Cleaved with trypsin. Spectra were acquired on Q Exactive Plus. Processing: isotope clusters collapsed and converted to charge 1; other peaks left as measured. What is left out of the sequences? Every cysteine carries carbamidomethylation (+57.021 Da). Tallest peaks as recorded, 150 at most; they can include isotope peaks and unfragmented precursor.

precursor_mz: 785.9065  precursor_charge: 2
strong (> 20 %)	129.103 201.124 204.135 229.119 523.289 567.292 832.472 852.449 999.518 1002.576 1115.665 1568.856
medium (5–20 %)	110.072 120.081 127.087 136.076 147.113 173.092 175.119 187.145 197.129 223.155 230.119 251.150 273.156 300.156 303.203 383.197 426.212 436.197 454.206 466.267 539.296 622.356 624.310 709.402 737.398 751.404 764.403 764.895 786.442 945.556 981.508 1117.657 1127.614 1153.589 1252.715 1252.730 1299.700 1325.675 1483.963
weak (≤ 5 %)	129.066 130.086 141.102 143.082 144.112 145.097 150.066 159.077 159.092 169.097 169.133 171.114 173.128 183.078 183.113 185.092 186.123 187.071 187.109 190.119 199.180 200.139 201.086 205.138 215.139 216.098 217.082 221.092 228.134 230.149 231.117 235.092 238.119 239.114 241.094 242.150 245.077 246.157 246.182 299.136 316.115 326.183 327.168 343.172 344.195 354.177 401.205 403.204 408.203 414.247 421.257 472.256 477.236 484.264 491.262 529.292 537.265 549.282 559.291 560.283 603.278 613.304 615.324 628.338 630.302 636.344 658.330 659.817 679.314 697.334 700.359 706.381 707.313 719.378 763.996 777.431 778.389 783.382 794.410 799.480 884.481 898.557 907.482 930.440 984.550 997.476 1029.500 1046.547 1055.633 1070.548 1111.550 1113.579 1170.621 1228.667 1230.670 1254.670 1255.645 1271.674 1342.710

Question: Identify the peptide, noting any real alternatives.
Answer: {"VEATK(carb)FTEVGYVGK": "90%"}

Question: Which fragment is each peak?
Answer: 999.52 y9, 852.45 y8, 229.12 b2, 201.12 a2, 523.29 y5, 204.14 y2, 129.10 y1-H2O, 981.51 y9-H2O, 136.08 imm. Y, 751.40 y7, 300.16 b3, 303.20 y3, 622.36 y6, 1325.68 y12-NH3, 147.11 y1, 120.08 imm. F, 1153.59 y10-NH3, 466.27 y4, 383.20 b4-H2O, 491.26 y9-H2O^2, 130.09 y1-NH3, 186.12 y2-H2O, 326.18 int. ATK(carb)-H2O, 401.21 b4, 1170.62 y10, 1342.71 y12, 344.20 int. ATK(carb), 719.38 b6, 1271.67 y11, 187.11 y2-NH3, 636.34 y11^2, 205.14 y2+i, 477.24 int. FTEV

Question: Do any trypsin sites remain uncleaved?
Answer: There are none.

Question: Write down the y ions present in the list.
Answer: y1, y2, y3, y4, y5, y6, y7, y8, y9, y10, y11 and y12.